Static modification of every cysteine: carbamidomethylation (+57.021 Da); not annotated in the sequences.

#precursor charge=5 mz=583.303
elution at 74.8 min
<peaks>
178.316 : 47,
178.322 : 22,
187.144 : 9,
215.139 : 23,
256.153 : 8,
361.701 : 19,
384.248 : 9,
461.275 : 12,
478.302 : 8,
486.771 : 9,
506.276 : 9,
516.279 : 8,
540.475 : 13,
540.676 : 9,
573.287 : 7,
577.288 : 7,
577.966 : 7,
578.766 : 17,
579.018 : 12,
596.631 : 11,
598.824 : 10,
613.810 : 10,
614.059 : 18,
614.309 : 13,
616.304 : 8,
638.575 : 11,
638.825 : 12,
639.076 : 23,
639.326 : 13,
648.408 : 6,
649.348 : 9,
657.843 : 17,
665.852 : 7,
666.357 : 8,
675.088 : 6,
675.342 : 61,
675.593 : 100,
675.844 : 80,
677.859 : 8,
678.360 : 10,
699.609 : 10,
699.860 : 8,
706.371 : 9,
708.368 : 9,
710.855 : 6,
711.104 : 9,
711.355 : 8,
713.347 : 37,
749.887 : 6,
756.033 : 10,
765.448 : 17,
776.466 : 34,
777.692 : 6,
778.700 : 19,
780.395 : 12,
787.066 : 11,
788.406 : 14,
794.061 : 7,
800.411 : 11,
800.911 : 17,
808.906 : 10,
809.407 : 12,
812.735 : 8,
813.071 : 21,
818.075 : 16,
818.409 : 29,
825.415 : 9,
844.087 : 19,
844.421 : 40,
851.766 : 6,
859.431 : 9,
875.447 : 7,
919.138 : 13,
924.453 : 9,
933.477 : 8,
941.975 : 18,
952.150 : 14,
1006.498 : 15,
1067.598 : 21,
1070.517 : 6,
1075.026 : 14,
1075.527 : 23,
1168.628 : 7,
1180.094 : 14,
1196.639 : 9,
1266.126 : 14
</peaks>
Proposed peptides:
  TLFVGIQHPGETGGSTWPEHLPNGKPR: high, 99%
Calculated mass: 2911.4729 Da; Bond coverage: 18 of 26; Stretches of unproven order: T1-L2, F3-V4, G5-I6, H8-G10, W17-P18, L21-P22, N23-G24
Ion assignments: 187.144 [a2], 215.139 [b2], 256.153 [z2], 384.248 [z3], 461.275 [b4], 478.302 [c4], 516.279 [z9++], 540.475 [y25^5], 540.676 [y25^5 isotope], 573.287 [z16+++], 598.824 [c11++], 616.304 [z17+++], 648.408 [c6], 649.348 [c12++], 657.843 [z11++], 665.852 [y11++], 666.357 [y11++ isotope], 677.859 [c13++], 678.360 [c13++ isotope], 706.371 [c14++], 708.368 [z12++], 713.347 [z20+++], 749.887 [c15++], 756.033 [z21+++], 765.448 [z7], 776.466 [c7], 780.395 [z14++], 787.066 [c22+++], 788.406 [y14++], 800.411 [c16++], 800.911 [c16++ isotope], 808.906 [z15++], 809.407 [z15++ isotope], 812.735 [z23+++], 813.071 [z23+++ isotope], 818.075 [y23+++], 818.409 [y23+++ isotope], 844.087 [c24+++], 844.421 [c24+++ isotope], 859.431 [z16++], 919.138 [c26+++], 924.453 [b18-H2O++], 941.975 [c18++], 1006.498 [c19++], 1067.598 [c10], 1075.026 [c20++], 1075.527 [c20++ isotope], 1180.094 [c22++], 1196.639 [c11]

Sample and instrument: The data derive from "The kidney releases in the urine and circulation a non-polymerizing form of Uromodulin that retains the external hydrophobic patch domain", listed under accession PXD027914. Sample details: organism: Homo sapiens; method: Orbitrap Fusion Lumos, trypsin digest, EThcD. Digest: trypsin. Dissociation method: EThcD.